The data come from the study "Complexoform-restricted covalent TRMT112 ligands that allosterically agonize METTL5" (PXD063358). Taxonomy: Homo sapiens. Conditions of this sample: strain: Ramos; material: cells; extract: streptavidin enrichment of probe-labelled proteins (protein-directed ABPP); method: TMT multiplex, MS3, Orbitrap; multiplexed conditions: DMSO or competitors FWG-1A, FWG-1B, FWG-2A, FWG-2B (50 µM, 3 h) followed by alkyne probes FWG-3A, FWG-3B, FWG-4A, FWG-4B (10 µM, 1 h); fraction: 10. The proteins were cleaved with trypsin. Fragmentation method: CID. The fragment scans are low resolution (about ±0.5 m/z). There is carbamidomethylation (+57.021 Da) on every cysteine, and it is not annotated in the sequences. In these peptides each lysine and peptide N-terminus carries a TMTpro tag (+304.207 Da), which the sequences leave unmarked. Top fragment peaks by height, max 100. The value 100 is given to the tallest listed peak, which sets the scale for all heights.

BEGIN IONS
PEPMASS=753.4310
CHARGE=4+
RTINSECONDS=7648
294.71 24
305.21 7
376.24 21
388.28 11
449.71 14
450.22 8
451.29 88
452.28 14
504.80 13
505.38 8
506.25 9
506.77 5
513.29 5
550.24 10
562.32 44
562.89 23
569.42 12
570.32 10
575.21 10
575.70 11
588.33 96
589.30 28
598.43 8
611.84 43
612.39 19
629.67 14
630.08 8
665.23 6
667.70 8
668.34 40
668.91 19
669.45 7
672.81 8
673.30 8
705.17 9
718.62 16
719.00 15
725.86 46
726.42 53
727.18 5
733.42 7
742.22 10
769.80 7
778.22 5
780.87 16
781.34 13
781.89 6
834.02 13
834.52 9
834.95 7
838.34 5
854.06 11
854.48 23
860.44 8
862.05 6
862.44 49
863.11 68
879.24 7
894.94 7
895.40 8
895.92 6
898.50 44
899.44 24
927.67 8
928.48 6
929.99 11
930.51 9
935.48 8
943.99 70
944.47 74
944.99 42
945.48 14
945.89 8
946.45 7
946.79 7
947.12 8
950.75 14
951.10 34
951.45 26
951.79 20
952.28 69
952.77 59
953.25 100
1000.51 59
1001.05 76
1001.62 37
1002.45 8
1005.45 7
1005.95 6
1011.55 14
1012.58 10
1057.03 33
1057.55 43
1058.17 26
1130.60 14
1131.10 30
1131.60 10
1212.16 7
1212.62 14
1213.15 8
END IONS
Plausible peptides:
1. ASIKDVLDSEGYLLFYHK (prob. 99%)
Elemental formula: C122[13C]21H223N25[15N]6O38 | Precursor mass error: -1.6 ppm | Intensity explained: 42% | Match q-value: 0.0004 | Measured neutral mass: 3009.695 Da | Order not fixed by the main ion series: S2-K4, S9-E10
Peak identities: 588.33: y(2), 451.29: y(1), 1001.05: b(13)++, 943.99: b(12)++, 862.44: b(11)++, 725.86: b(8)++, 562.32: b(5)++, 898.50: y(4), 1057.55: b(14)++, 611.84: b(6)++, 668.34: b(7)++ or y(14)+++, 1131.10: b(15)++, 589.30: y(2) iso1, 899.44: y(4) iso1, 294.71: y(2)++, 376.24: b(1), 780.87: y(10)++, 1011.55: y(5), 1212.62: b(16)++, 449.71: y(4)++, 452.28: y(1) iso1, 834.02: b(10)++, 504.80: b(4)++, 1012.58: y(5) iso1, 506.25: y(5)++, 894.94: y(12)++, 733.42: y(3)-H2O, 838.34: y(11)++